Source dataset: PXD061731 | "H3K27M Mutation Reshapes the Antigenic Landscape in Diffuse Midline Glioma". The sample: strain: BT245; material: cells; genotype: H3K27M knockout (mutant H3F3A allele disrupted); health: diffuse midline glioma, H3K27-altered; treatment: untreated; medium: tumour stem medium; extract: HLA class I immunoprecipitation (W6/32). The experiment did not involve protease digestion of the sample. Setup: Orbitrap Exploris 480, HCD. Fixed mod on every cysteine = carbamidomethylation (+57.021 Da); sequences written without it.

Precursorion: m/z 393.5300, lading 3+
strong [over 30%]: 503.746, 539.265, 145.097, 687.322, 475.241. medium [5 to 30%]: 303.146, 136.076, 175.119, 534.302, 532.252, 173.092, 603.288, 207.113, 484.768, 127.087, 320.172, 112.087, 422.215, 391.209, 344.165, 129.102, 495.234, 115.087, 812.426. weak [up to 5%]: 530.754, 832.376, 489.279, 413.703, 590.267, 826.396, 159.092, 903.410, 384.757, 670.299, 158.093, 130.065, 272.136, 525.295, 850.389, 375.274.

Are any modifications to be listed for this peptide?
None.

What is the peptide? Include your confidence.
TAYRPDWNR - confident, 99%

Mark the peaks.
175.119 [y1+] | 475.241 [y3+] | 590.267 [y4+] | 687.322 [y5+] | 344.165 [y5++] | 422.215 [y6++] | 503.746 [y7++] | 539.265 [y8++] | 173.092 [b2+] | 158.093 [y1-NH3+] | 272.136 [y2-NH3+] | 670.299 [y5-NH3+] | 826.396 [y6-NH3+] | 413.703 [y6-NH3++] | 495.234 [y7-NH3++] | 530.754 [y8-NH3++] | 145.097 [a2+] | 320.172 [internal YR] | 391.209 [internal AYR] | 532.252 [internal YRPD] | 112.087 [imm(R-NH3)] | 136.076 [imm(Y)] | 159.092 [imm(W)]

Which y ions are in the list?
y1, y3, y4, y5, y6, y7 and y8.

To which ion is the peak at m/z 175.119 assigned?
The ion observed at m/z 175.119 is y1+. It represents the last residue (R), charge 1+.

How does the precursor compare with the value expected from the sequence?
Since the calculated m/z is 393.5282, the error works out to +4.5 ppm.